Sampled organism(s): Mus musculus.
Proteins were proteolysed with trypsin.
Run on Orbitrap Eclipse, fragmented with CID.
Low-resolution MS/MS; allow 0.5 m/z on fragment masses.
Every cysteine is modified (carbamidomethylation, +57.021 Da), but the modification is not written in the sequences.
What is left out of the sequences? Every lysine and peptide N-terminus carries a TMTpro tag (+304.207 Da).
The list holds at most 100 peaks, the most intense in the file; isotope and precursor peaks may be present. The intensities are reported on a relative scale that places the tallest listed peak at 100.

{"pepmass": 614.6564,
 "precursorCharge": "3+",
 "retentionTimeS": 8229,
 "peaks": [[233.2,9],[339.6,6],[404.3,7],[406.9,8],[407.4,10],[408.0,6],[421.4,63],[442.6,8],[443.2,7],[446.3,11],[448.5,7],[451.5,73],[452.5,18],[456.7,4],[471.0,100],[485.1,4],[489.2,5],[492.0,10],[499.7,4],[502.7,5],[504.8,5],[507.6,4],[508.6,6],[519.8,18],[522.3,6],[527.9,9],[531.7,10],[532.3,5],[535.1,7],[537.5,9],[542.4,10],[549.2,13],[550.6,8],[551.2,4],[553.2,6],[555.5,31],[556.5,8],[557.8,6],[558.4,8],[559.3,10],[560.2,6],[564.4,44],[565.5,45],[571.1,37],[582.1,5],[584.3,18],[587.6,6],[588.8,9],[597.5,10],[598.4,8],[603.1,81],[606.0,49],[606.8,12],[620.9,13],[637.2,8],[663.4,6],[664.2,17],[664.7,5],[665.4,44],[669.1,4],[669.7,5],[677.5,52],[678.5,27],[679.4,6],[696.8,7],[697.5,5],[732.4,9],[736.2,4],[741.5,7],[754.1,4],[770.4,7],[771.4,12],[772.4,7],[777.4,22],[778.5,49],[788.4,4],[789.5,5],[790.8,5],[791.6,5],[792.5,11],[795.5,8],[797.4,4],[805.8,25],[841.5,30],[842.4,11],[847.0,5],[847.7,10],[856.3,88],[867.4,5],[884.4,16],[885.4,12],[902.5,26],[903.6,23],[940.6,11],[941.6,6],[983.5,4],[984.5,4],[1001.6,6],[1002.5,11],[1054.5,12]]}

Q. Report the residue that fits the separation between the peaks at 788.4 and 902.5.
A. The spacing comes out at 114.1. That corresponds to asparagine (N), residue mass 114.0.

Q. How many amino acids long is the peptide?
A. The peptide is 12 residues long.

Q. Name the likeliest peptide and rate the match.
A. VCNYVNWIQQTI, probability 99%

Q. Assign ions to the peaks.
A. 471.0 [b5++], 856.3 [b11++], 421.4 [b4++], 677.5 [b8++], 564.4 [b2], 841.5 [b4], 902.5 [y7], 805.8 [b10++], 584.3 [y5-H2O], 620.9 [b7++], 1054.5 [b6], 940.6 [b5], 842.4 [b4 13C], 527.9 [b6++], 233.2 [y2], 404.3 [b1], 1001.6 [y8], 941.6 [b5 13C], 489.2 [y4], 788.4 [y6]